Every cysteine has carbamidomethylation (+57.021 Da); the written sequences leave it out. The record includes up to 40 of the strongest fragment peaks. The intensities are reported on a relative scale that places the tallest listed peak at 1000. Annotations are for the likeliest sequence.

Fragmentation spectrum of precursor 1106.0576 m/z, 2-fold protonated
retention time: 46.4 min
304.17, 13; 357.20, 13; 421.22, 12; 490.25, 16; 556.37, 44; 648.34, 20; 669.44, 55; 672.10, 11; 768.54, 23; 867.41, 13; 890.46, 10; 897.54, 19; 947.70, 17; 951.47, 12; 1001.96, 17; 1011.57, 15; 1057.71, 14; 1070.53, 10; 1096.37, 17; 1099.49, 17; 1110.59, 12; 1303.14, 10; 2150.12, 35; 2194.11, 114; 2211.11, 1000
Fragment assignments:
mz,ion
304.17,y2
490.25,y4
648.34,y6
951.47,y17++
669.44,b6
897.54,b8
1011.57,b9
First choice: LPVVFIVENNGYAM(ox)GTSVER
Confidence: 0.90
Molecular formula: C98H155N25O31S
Calculated mass: 2210.1042 Da
Share of listed intensity explained: 10%
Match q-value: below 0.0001
Protein match: Pyruvate dehydrogenase E1 component subunit alpha (pdhA, A0A1M5GET3)
Species: Flavobacterium johnsoniae
Order not shown by the fragments: L1-V3, V4-I6, V7-E8, N10-M14, G15-T16, S17-V18, E19-R20

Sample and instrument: Sample species: Flavobacterium johnsoniae. The peptides come from proteins digested with trypsin. Acquisition instrument: timsTOF Pro.